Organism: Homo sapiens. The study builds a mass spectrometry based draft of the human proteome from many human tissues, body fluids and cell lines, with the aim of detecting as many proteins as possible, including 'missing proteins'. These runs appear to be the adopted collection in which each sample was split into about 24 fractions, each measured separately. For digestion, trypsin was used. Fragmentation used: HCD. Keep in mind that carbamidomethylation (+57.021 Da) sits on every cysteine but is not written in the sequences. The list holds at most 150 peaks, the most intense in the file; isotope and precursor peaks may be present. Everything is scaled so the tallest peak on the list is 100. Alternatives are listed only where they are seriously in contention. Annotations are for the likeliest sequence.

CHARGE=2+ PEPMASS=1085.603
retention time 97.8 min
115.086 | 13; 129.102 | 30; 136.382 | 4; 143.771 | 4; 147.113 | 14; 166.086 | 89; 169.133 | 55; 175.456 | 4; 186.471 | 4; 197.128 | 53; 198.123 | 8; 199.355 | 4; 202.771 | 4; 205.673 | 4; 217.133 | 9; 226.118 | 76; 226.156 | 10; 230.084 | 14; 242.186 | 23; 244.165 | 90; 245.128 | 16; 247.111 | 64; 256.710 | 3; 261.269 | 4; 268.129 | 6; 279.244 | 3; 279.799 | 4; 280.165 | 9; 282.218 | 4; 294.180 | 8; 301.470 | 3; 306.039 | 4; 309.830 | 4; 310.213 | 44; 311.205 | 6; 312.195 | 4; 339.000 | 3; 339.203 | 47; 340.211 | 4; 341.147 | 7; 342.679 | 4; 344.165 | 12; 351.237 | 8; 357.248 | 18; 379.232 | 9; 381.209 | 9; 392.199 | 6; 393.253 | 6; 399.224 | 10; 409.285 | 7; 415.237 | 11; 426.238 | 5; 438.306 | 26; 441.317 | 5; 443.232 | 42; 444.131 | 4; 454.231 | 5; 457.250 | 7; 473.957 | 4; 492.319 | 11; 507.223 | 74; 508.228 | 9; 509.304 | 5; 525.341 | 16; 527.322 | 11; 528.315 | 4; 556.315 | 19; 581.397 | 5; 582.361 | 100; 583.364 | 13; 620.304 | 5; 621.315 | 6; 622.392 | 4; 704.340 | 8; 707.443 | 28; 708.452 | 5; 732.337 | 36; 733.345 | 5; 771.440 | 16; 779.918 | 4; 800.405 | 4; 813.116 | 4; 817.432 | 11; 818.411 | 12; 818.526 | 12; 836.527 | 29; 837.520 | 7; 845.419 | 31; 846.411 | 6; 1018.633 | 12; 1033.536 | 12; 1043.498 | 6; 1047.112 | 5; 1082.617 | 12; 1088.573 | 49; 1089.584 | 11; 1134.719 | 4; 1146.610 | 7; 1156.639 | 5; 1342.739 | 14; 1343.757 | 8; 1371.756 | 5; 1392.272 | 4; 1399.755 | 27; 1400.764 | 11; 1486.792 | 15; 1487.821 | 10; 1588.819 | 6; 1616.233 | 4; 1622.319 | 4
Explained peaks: y1 +K at 147.113; y2 +P at 244.165; y3 +I at 357.248; y5 +PQ at 582.361; y9 at 1088.573; y12 +PTI at 1399.755; y13 +S at 1486.792; b2 +VM[+15.9949] at 247.111; b3 +P at 344.165; b4 +V at 443.232; b5 +L at 556.315; b7 +KS at 771.440; b10 +PTI at 1082.617; y1-H2O at 129.102; y2-H2O at 226.156; b3-CH4SO at 280.165; b4-CH4SO at 379.232; b5-CH4SO at 492.319; b7-CH4SO at 707.443; b10-CH4SO at 1018.633; a4 at 415.237; internal PVL at 310.213; internal PQI at 339.203; internal DPQ at 341.147; internal PFF at 392.199; internal SPTI at 399.224; internal PVLK at 438.306; internal DPQI at 454.231; internal M[+15.9949]PVL at 457.250; internal PFFD at 507.223; internal PVLKS at 525.341; internal PVLKSP at 622.392; internal PFFDPQ at 732.337; internal PFFD isotope at 508.228; y5 isotope at 583.364; b7-CH4SO isotope at 708.452; internal PFFDPQ isotope at 733.345; y9 isotope at 1089.584; y12 isotope at 1400.764
Putative peptide: VM[+15.9949]PVLKSPTIPFFDPQIPK (0.99)
PTMs: oxidation on M2
Formula: C104H164N22O26S
Monoisotopic mass: 2169.1908 Da
Observed mass: 2169.191 Da
Stretches of unproven order: V1-M2, P8-I10, P11-D14, P15-Q16